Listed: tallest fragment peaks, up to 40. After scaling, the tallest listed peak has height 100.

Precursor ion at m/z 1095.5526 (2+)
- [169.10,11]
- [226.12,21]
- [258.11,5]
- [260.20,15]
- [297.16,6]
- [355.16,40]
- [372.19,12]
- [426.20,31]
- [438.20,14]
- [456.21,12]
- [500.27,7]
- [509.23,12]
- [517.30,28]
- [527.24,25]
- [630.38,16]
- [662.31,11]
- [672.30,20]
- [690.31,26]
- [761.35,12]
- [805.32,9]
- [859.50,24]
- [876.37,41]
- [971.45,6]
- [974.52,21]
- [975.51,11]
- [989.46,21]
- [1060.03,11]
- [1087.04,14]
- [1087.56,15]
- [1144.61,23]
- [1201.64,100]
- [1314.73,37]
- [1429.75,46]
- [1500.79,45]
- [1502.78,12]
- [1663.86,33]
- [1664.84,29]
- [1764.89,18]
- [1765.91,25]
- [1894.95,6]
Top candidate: APQETYADIGGLDTQIQEIK [secure]
Mods: none; Chemical formula: C95H152N24O35; Calculated mass: 2189.0852 Da; Explained intensity: 88%; Backbone bonds with an ion: 15 of 19; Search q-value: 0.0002; Measured neutral mass: 2189.091 Da
Assigned peaks: 169.10 is b_2; 226.12 is PQ internal; 258.11 is QE internal; 260.20 is y_2; 297.16 is b_3; 355.16 is PQE internal; 426.20 is b_4; 456.21 is PQET internal; 500.27 is y_4-17; 509.23 is b_5-18; 517.30 is y_4; 527.24 is b_5; 630.38 is y_5; 662.31 is a_6; 672.30 is b_6-18; 690.31 is b_6; 761.35 is b_7; 859.50 is y_7; 876.37 is b_8; 971.45 is b_9-18; 974.52 is y_8; 989.46 is b_9; 1060.03 is y_19^2; 1087.04 is p-17^2; 1144.61 is y_10; 1201.64 is y_11; 1314.73 is y_12; 1429.75 is y_13; 1500.79 is y_14; 1663.86 is y_15; 1764.89 is y_16; 1765.91 is y_16 13C

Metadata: Sample conditions: material: salivary glands (mature females); extract: soluble protein, trypsin digest. Protein digestion was performed with trypsin. Spectra from Q Exactive Plus.